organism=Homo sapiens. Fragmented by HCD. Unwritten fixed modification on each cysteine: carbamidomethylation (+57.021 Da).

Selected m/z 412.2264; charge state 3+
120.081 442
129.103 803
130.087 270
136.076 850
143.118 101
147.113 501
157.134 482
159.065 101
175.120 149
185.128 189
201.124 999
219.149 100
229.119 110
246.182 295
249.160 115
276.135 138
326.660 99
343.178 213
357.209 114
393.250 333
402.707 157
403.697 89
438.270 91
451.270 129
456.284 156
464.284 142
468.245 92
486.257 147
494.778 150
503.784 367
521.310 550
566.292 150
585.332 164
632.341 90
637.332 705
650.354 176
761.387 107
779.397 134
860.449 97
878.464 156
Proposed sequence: LDKVEEGAFVK
Match probability: 0.99
Modified residues: none; Elemental formula: C56H91N13O18; Error: -2.5 ppm; Cleavages seen: 9 of 10
Ion assignments:
ion	m/z
y1	147.11
y2	246.18
y3	393.25
y4	464.28
y5	521.31
y6	650.35
y7	779.40
y8	878.46
y9(2+)	503.78
b2	229.12
b4	456.28
b5	585.33
y1-18	129.10
y1-17	130.09
y6-18	632.34
y7-18	761.39
y8-18	860.45
y9-18(2+)	494.78
b4-18	438.27
a2	201.12
internal GAF	276.14
internal KVEE	486.26
immonium F	120.08